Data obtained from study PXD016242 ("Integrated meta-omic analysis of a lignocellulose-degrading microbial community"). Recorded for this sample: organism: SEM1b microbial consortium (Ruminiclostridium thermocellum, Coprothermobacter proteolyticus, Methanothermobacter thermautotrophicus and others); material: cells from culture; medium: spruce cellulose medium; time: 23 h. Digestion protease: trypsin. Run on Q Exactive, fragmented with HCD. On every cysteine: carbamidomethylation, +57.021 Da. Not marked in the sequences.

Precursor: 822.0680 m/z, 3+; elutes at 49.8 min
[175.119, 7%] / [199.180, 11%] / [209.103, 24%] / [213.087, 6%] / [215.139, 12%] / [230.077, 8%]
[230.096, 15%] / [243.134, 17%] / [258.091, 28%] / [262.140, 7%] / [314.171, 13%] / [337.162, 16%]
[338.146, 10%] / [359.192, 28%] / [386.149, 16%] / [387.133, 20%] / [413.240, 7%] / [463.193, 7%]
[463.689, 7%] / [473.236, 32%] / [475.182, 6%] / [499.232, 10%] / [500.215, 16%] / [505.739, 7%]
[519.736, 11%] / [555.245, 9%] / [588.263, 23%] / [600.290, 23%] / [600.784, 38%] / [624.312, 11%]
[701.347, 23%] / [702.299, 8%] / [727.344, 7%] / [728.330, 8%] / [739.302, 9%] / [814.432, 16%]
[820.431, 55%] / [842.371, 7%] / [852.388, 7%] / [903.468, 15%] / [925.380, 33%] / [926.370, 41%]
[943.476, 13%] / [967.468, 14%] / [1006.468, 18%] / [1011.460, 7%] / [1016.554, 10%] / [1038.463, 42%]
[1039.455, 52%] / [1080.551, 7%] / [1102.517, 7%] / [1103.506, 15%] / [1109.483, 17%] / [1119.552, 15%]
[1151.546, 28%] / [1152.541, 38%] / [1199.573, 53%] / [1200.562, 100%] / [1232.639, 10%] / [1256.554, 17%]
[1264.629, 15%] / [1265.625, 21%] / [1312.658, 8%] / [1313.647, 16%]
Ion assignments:
- y_2, 262.140
- y_3, 359.192
- y_4, 473.236
- y_5, 588.263
- y_6, 701.347
- y_7, 814.432
- y_8, 943.476
- y_9, 1103.506
- y_10, 1200.562
- y_10^2, 600.784
- y_11, 1313.647
- b_2, 209.103
- b_3, 337.162
- b_8, 925.380
- b_8^2, 463.193
- b_9, 1038.463
- b_9^2, 519.736
- b_10, 1151.546
- b_11, 1264.629
- y_19-H2O^2, 1119.552
- b_11-NH3^2, 624.312
- int(PD), 213.087
- int(Q(deam)I-CO), 215.139
- int(DN), 230.077
- int(PC-CO), 230.096
- int(Q(deam)I), 243.134
- int(PC), 258.091
- int(PCQ(deam)), 387.133
- int(PFDD), 475.182
- int(LPCQ(deam)), 500.215
- int(PCQ(deam)IID), 728.330
- b_10 isotope, 1152.541
- b_11 isotope, 1265.625
Proposed sequence: AHQPFDDNLLLPCQ(deam)IIDNPDK
Confidence: confident
Lower-ranked matches: -
Calculated mass: 2463.1740 Da
Precursor mass error: +3.3 ppm
Matched intensity: 59%
Protein match: Fe-S oxidoreductase (COPRO5265_1239, B5Y9U8)
Protein positions: 376-396
Protein's organism: Coprothermobacter proteolyticus
Measured neutral mass: 2463.182 Da
Residues whose order the peaks leave open: A1-H2, P4-N8, D20-K21